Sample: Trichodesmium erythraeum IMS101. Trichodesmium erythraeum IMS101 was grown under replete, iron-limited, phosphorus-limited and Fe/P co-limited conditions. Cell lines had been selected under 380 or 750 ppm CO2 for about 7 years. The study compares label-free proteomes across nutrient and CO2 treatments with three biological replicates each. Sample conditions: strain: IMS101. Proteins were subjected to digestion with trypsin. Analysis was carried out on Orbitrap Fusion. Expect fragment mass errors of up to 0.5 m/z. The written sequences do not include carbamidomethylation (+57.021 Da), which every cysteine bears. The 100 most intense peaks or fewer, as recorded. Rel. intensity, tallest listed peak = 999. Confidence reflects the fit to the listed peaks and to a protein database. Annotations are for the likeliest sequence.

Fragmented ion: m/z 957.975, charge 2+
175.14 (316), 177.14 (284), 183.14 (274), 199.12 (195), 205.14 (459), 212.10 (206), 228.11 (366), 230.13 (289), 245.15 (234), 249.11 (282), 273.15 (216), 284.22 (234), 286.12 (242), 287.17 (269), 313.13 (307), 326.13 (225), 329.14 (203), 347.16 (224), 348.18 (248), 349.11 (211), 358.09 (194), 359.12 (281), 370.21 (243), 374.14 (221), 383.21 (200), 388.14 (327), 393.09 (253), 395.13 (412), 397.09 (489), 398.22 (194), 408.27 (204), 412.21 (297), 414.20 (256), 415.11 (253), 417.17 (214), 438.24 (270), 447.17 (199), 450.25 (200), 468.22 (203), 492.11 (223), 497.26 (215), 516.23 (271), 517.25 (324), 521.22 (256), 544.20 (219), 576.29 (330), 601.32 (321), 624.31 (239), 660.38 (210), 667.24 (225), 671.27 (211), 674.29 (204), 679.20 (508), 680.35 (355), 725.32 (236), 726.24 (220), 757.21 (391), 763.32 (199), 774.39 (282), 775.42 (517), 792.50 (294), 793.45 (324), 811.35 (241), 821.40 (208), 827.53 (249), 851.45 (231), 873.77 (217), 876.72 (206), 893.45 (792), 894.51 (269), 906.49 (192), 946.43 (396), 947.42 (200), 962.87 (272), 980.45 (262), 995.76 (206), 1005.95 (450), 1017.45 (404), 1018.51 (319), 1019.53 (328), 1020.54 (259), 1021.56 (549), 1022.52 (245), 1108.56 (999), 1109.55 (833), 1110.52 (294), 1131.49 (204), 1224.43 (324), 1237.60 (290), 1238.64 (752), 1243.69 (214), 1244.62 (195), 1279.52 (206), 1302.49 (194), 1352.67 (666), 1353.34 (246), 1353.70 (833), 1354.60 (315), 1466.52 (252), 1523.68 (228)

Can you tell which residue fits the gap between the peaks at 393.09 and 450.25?
Between the peaks lies a gap of 57.16, matching glycine (G), for which the residue mass is 57.02.

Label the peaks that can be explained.
| m/z | ion |
|---|---|
| 175.14 | y(1) +R |
| 516.23 | y(4) +ELV |
| 792.50 | y(6) +LY |
| 893.45 | y(7) +T |
| 1021.56 | y(8) +Q |
| 1108.56 | y(9) +S |
| 1237.60 | y(10) +E |
| 1352.67 | y(11) +D |
| 205.14 | b(2) +GF |
| 393.09 | b(4) +TS |
| 450.25 | b(5) +G |
| 370.21 | y(3)-NH3 |
| 774.39 | y(6)-H2O |
| 775.42 | y(6)-NH3 |
| 660.38 | b(7)-H2O |
| 177.14 | a(2) |
| 894.51 | y(7) M+1 |
| 1109.55 | y(9) M+1 |

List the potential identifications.
GFTSGIDESQTLYELVR (very strong)

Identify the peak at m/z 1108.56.
The peak at m/z 1108.56 comes from y(9), that is, the last 9 residues (SQTLYELVR), charge 1+.

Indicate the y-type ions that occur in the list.
y1, y4, y6, y7, y8, y9, y10 and y11.